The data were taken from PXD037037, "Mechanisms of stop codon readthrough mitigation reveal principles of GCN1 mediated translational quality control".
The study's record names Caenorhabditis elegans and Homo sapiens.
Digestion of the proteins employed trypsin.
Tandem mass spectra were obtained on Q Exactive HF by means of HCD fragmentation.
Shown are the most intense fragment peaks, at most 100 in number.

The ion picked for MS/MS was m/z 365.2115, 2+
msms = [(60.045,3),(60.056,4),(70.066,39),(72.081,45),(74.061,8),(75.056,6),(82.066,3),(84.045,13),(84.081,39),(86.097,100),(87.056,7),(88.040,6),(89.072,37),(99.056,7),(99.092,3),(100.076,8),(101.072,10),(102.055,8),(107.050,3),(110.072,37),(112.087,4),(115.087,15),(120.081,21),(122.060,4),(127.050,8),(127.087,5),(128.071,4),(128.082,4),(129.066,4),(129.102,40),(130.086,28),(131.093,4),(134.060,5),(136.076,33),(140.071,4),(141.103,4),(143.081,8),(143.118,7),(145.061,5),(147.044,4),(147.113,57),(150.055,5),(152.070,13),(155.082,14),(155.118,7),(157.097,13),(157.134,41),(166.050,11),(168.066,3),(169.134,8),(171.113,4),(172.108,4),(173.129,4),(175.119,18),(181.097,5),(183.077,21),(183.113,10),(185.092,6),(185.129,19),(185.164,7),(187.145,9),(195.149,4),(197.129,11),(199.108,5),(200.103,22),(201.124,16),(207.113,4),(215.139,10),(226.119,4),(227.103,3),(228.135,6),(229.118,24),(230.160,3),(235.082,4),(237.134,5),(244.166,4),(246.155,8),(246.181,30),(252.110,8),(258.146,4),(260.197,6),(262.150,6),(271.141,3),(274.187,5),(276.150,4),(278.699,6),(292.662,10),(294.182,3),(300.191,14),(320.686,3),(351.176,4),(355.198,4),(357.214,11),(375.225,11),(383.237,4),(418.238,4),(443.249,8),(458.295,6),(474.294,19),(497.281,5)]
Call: GVPTEVK, 45%
Peak annotations: 70.066 imm P, 72.081 imm V, 74.061 imm T, 84.045 imm E-H2O, 84.081 imm K-NH3, 102.055 imm E, 129.102 a2+, 130.086 y1-NH3+, 147.113 y1+, 157.097 b2+, 246.181 y2+, 355.198 b4+, 357.214 y3-H2O+, 375.225 y3+